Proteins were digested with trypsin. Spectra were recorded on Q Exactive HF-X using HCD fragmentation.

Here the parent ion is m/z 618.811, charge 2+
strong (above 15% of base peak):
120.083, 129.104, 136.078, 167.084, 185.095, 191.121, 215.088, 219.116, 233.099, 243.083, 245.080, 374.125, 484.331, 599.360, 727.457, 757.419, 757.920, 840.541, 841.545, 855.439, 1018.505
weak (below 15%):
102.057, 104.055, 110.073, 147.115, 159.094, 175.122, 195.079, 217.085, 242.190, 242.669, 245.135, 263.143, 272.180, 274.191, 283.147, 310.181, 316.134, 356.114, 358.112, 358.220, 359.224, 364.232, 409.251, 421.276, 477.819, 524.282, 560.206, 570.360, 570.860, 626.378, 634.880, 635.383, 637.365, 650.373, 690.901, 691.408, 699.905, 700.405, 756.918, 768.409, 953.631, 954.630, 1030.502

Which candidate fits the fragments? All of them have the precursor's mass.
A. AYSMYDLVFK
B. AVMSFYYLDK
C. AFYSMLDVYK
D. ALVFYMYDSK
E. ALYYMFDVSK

Candidate C, AFYSMLDVYK. Compare the matched b and y ions: 1 for A, 1 for B, 8 for C, 1 for D and 1 for E.

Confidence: secure, 99%
Labelled peaks: {"104.06": "Imm-M", "120.08": "Imm-F", "129.10": "y1-H2O", "136.08": "Imm-Y", "147.12": "y1", "191.12": "a2", "219.12": "b2", "310.18": "y2", "409.25": "y3", "524.28": "y4", "637.37": "y5", "768.41": "y6", "855.44": "y7", "1018.51": "y8"}